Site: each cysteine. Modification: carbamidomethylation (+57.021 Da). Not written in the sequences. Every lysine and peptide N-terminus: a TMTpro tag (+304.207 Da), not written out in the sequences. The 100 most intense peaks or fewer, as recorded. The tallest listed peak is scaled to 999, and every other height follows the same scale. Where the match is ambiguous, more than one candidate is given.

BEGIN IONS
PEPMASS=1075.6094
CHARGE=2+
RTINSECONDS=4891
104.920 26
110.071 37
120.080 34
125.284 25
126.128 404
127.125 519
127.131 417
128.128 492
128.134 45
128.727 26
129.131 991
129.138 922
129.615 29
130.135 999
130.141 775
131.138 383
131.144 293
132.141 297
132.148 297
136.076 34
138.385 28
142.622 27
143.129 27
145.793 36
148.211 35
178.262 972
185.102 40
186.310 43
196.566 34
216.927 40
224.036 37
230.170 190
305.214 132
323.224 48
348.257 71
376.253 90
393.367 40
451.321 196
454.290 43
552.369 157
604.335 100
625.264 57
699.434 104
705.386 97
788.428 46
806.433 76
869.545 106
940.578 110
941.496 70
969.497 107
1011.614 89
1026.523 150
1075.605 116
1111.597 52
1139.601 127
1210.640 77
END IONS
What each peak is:
- 451.32: y1
- 552.37: y2
- 699.43: y3
- 869.55: y5
- 940.58: y6
- 1011.61: y7
- 376.25: b1
- 604.34: b3
- 705.39: b4
- 806.43: b5
- 969.50: b6
- 1026.52: b7
- 1139.60: b8
- 1210.64: b9
- 788.43: b5-H2O
- 348.26: a1
- 941.50: a6
- 1075.61: p++
- 120.08: imm F
- 136.08: imm Y
- 305.21: intact tag
- 126.13: tag reporter
- 127.13: tag reporter
- 127.13: tag reporter
- 128.13: tag reporter
- 128.13: tag reporter
- 129.13: tag reporter
- 129.14: tag reporter
- 130.14: tag reporter
- 130.14: tag reporter
- 131.14: tag reporter
- 131.14: tag reporter
- 132.14: tag reporter
- 132.15: tag reporter
Best match: ANNTTYGLAAGLFTK - 99%
Precursor error: +0.6 ppm | Share of listed intensity explained: 83% | Backbone bonds with an ion: 12 of 14 | Species: Mus musculus | Order not fixed by the main ion series: G11-L12

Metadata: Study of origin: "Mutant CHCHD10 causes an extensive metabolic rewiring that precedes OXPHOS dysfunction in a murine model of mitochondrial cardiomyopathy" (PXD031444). The sample under study is from Mus musculus. Recorded for this sample: material: heart. Protease for the digest: trypsin. MS instrument: Orbitrap Fusion Lumos | fragmentation: HCD.